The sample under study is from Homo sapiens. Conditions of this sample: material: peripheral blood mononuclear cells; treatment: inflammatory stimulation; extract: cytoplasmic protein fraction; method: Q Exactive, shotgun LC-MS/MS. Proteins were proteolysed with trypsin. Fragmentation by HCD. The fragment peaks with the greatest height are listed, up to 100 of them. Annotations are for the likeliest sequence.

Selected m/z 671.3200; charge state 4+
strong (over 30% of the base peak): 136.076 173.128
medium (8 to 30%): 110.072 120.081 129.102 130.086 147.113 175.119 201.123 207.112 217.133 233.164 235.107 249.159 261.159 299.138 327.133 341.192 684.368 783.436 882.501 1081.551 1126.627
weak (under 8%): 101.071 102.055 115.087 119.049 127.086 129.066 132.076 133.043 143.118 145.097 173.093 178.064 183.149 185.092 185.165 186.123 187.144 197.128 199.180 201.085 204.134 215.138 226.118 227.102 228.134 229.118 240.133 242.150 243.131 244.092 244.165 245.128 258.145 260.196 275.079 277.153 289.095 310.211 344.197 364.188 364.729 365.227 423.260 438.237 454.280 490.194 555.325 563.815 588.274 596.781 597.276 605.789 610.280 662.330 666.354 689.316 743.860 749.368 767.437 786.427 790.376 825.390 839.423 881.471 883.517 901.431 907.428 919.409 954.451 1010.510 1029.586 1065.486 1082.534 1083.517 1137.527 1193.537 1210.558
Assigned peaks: imm. Q (101.071), imm. E (102.055), imm. H (110.072), imm. F (120.081), y1-H2O (129.102), y1-NH3 (130.086), imm. C(cam) (133.043), imm. Y (136.076), y1 (147.113), y2-H2O (186.123), y2 (204.134), a2 (207.112), b2 (235.107), y3 (341.192), internal PFV (344.197), y4 (454.280), y5 (555.325), y10²⁺ (563.815), y6-H2O (666.354), y6 (684.368), y19³⁺ (749.368), y7 (783.436), y8 (882.501), y9 (1029.586), y10 (1126.627)
Top candidate: YATTGKC[+57.0215]ELEN[+0.9840]C[+57.0215]QPFVVETLHGK - 55%; YATTGKC[+57.0215]ELENC[+57.0215]Q[+0.9840]PFVVETLHGK - 30%; YATTGKC[+57.0215]ELENC[+57.0215]QPFVVETLHGK as its M+1 isotope - 10%
Source protein: Amidophosphoribosyltransferase (PPAT, Q06203)